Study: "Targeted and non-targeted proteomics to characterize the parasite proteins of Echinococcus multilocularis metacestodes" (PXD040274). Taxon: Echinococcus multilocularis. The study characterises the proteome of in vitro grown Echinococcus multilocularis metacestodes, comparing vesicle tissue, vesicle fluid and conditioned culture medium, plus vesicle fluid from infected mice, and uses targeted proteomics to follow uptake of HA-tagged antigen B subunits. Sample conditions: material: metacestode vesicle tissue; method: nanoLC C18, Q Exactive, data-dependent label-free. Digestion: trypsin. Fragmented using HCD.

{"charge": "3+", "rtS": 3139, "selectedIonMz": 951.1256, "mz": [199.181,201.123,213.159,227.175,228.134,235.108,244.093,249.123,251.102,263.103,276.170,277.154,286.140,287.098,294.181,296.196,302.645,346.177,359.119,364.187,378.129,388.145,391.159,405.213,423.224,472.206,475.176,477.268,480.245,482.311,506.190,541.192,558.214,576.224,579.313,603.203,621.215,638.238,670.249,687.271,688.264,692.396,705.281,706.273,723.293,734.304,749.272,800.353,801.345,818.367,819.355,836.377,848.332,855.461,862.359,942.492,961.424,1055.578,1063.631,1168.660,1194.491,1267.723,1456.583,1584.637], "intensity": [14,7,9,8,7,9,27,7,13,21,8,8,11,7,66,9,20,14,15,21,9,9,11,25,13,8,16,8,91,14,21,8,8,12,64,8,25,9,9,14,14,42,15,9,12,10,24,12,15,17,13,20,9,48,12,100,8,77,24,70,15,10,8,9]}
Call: STNGDTFLGGEDFDQVLLSYLVGEFK (0.99)
Theoretical neutral mass: 2850.3600 Da
Intensity explained: 80%
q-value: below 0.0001
Protein match: Heat shock protein 70 (EmuJ_001065400, A0A068YL31)
Taxon: Echinococcus multilocularis
Stretches of unproven order: S1-D5, G9-D12, F13-D14, F25-K26
Annotation: y2 at 294.181, y3 at 423.224, y4 at 480.245, y5 at 579.313, y6 at 692.396, y7 at 855.461, y8 at 942.492, y9 at 1055.578, y10 at 1168.660, y11 at 1267.723, b5 at 475.176, b6 at 576.224, b7 at 723.293, b8 at 836.377, b12 at 1194.491, b14 at 1456.583, b15 at 1584.637, y2-H2O at 276.170, y2-NH3 at 277.154, y3-H2O at 405.213, b6-H2O at 558.214, b7-H2O at 705.281, b7-NH3 at 706.273, b8-H2O at 818.367, b8-NH3 at 819.355, int LL-CO at 199.181, int LS at 201.123, int VL at 213.159, int LL at 227.175, int QV at 228.134, int DF-CO at 235.108, int DQ at 244.093, int TF at 249.123, int SY at 251.102, int DF at 263.103, int VGE at 286.140, int NGD at 287.098, int LSY-H2O at 346.177, int GGED at 359.119, int LSY at 364.187, int DFD at 378.129, int TNGD at 388.145, int FDQ at 391.159, int LLSY at 477.268, int DFDQ at 506.190